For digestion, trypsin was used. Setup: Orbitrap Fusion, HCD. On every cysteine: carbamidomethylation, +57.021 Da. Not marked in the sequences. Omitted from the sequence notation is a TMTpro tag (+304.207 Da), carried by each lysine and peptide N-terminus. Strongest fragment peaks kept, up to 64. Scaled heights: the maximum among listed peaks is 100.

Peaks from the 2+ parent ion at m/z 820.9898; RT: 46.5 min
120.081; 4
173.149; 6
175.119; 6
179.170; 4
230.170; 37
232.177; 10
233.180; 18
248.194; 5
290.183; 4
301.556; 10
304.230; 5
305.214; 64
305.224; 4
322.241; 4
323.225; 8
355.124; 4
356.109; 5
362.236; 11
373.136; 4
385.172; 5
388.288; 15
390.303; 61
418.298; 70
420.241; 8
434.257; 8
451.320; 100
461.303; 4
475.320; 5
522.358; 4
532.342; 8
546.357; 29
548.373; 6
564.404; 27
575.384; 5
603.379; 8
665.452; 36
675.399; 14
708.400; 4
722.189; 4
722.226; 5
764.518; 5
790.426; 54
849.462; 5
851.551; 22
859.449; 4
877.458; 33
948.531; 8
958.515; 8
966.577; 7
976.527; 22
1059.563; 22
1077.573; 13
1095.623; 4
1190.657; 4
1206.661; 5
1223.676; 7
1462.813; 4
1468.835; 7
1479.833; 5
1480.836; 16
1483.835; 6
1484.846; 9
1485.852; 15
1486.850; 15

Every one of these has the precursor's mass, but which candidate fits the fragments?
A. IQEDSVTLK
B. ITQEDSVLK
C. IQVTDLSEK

Candidate A.

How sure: 0.99
Peaks accounted for:
ion	m/z
y1	451.320
b1	418.298
whole tag	305.214
a1	390.303
b4	790.426
y3	665.452
b5	877.458
b2	546.357
y2	564.404
b6	976.527
y5	851.551
b7-H2O	1059.563
b3	675.399
b7	1077.573
b6-H2O	958.515
a6	948.531
y8	1223.676
y6	966.577
y4	764.518
y8-NH3	1206.661
a5	849.462
b8	1190.657
b5-H2O	859.449
internal-QED-H2O	355.124
internal-QED	373.136
y7	1095.623